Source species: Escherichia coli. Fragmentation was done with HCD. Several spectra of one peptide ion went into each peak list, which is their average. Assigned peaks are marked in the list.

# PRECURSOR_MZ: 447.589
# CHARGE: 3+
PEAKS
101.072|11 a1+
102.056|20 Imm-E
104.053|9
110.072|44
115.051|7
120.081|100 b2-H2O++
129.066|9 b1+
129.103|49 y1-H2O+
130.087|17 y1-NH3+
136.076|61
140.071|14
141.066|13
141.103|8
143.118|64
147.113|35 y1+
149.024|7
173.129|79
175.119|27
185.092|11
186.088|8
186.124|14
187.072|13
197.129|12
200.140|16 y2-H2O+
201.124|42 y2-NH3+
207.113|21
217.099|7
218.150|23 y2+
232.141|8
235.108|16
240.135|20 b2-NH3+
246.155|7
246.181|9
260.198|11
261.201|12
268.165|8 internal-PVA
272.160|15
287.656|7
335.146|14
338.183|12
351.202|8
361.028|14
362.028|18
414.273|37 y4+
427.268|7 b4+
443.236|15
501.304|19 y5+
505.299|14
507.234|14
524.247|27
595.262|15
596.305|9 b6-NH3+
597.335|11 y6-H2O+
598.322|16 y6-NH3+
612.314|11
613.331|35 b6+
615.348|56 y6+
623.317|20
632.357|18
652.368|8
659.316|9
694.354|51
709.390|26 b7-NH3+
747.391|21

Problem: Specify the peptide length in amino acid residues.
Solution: 13 residues long.

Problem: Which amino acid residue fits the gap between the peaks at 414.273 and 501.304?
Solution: A gap of 87.031 fits serine (S), residue mass 87.032.

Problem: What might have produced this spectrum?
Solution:
#1 [+57.0215]-AKGLEGINSPVAK (85%)
#2 AK[+57.0215]GLEGINSPVAK (10%)
Too few site-determining ions to place the modification firmly.

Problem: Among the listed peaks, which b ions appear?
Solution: b1, b4 and b6.

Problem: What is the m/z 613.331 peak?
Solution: Ion: b6+. m/z: 613.331. Corresponds to the first 6 residues (AKGLEG), charge 1+.

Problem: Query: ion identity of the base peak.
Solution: The signal at m/z 120.081 is annotated b2-H2O++: the first 2 residues (AK), charge 2+ after loss of water.